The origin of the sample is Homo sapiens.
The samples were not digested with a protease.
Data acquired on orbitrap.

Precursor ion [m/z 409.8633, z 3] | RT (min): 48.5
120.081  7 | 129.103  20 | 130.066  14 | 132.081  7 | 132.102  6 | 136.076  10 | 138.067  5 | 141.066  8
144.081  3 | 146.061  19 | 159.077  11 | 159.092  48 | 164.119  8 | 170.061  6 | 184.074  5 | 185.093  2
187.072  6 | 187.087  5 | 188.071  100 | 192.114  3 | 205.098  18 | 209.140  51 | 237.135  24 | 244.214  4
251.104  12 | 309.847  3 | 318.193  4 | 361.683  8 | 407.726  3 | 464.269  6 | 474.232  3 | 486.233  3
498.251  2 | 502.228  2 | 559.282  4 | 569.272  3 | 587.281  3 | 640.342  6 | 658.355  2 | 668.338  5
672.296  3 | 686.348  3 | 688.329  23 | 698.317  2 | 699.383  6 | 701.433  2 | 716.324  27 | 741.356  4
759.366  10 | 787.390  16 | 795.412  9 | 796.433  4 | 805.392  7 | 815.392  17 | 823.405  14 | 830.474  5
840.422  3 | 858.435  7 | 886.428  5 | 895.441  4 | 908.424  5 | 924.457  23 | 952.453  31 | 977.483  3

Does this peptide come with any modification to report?
None to report.

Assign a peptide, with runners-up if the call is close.
HVVDRDTEAW
Posterior probability: 0.99

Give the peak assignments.
immonium W 159.09 | y1-H2O 187.09 | y1 205.10 | a2 209.14 | b2 237.14 | b3-H2O 318.19 | b6^2 361.68 | VDRD internal 486.23 | RDTE internal 502.23 | a7 795.41 | b7-H2O 805.39 | b7 823.41 | a8 924.46 | b8 952.45

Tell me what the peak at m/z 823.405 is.
The peak at m/z 823.405 comes from b7, that is, the first 7 residues (HVVDRDT), charge 1+.

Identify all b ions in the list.
b2, b6, b7 and b8.

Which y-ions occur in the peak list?
y1.

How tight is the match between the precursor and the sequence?
The computed m/z is 409.8633; the error is therefore +0.1 ppm.